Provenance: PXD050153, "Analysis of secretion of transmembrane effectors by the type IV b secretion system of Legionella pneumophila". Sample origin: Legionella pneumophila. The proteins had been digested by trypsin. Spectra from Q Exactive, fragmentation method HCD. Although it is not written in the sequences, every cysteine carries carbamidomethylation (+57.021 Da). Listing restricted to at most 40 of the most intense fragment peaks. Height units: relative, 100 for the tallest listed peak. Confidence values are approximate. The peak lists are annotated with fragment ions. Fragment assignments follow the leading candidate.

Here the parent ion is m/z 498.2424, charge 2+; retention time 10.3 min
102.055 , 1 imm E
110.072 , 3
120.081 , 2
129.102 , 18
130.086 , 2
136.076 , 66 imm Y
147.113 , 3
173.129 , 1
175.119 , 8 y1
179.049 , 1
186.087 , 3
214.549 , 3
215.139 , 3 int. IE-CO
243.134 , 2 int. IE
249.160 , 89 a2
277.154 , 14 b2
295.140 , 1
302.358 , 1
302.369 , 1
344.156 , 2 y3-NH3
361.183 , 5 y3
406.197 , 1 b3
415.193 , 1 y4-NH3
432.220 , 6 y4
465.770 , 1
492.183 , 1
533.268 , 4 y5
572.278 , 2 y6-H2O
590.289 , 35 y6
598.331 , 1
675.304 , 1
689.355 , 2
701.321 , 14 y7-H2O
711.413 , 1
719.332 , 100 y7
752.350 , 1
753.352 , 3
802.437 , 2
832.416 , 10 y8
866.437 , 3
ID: YIEGTAGER - high, 99%
Modifications: none | Formula: C42H66N12O16 | Share of listed intensity explained: 86% | Bond coverage: 7 of 8 | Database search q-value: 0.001 | Neutral mass: 994.470 Da | Stretches of unproven order: G7-E8